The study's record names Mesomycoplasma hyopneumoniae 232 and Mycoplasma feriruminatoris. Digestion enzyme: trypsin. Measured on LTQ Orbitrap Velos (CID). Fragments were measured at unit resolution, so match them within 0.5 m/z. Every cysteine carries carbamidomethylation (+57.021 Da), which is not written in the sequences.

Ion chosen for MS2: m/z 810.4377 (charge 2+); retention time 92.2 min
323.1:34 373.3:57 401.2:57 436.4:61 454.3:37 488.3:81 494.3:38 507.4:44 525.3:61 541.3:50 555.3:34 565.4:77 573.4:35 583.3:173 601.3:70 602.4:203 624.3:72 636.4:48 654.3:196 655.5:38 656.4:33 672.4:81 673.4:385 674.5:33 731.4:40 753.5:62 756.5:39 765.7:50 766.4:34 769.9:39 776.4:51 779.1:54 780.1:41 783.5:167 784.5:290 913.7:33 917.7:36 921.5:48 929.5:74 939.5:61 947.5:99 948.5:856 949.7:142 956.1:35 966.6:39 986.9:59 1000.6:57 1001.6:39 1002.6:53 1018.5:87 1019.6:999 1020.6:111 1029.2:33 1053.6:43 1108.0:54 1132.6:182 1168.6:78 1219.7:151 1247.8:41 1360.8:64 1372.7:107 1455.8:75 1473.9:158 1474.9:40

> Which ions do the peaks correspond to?
m/z 602.4: y5
m/z 673.4: y6 +A
m/z 948.5: y8 +FQ
m/z 1019.6: y9 +A
m/z 1132.6: y10 +I
m/z 1219.7: y11 +S
m/z 731.4: y13++ +LE
m/z 401.2: b4
m/z 601.3: b6 +SI
m/z 672.4: b7 +A
m/z 947.5: b9 +FQ
m/z 1018.5: b10 +A
m/z 1247.8: b12 +ND
m/z 1360.8: b13 +L
m/z 1473.9: b14 +I
m/z 783.5: y7-H2O
m/z 784.5: y7-NH3
m/z 1002.6: y9-NH3
m/z 583.3: b6-H2O
m/z 654.3: b7-H2O
m/z 929.5: b9-H2O
m/z 1000.6: b10-H2O
m/z 1455.8: b14-H2O
m/z 573.4: a6
m/z 488.3: y4 or b5
m/z 674.5: y6 M+1
m/z 949.7: y8 M+1
m/z 1020.6: y9 M+1
m/z 1474.9: b14 M+1

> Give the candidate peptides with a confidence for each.
  ASLESIAFQANDLIK | 0.99

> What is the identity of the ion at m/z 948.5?
For m/z 948.5, the assignment is y8: the last 8 residues (FQANDLIK), charge 1+.

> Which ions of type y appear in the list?
y5, y6, y8, y9, y10, y11 and y13.

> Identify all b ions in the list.
b4, b6, b7, b9, b10, b12, b13 and b14.